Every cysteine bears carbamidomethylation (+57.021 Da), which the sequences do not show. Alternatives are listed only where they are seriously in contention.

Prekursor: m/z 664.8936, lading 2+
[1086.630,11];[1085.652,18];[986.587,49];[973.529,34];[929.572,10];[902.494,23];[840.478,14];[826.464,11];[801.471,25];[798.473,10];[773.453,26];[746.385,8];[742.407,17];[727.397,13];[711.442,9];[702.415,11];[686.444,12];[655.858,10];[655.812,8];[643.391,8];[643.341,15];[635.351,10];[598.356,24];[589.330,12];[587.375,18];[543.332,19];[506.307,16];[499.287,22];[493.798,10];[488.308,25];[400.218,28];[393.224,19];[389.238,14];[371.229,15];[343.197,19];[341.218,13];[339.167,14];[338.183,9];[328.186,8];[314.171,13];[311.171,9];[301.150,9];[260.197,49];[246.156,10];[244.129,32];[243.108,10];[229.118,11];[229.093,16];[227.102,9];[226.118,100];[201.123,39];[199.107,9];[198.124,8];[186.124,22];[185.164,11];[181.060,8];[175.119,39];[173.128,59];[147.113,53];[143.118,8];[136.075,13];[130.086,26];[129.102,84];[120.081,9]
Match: (+43.01)-SLVGKDVVVELK
Est. probability: 0.99
Next best: -
Calculated mass: 1327.7711 Da
Precursor error: +1.2 ppm
Intensity explained: 57%
Bonds covered: 10 of 11
Protein: U6 snRNA-associated Sm-like protein LSm2 (LSM2, Q9Y333)
Species: Homo sapiens
Observed mass: 1327.773 Da
Explained peaks: 226.118 is b2-H2O, 129.102 is y1-H2O, 147.113 is y1, 260.197 is y2, 986.587 is y9, 201.123 is internal VE-CO, 244.129 is b2, 400.218 is b4, 130.086 is y1-NH3, 488.308 is y4, 801.471 is y7, 186.124 is internal GK, 543.332 is y10++, 343.197 is b3, 1085.652 is y10, 587.375 is y5, 742.407 is b7, 371.229 is y3-H2O, 643.341 is b6, 389.238 is y3, 314.171 is internal DVV, 686.444 is y6, 229.118 is internal VE, 929.572 is y8, 493.798 is y9++, 301.150 is internal GKD, 328.186 is internal VVE

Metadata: Source organism: Homo sapiens. Conditions of this sample: clinical group: histologically normal; time: fetal; material: ovary; extract: basic reversed-phase peptide fractionation; method: basic reversed-phase fractionation, LTQ Orbitrap Elite; fraction: 08. The proteins had been digested by trypsin. Fragmentation | HCD.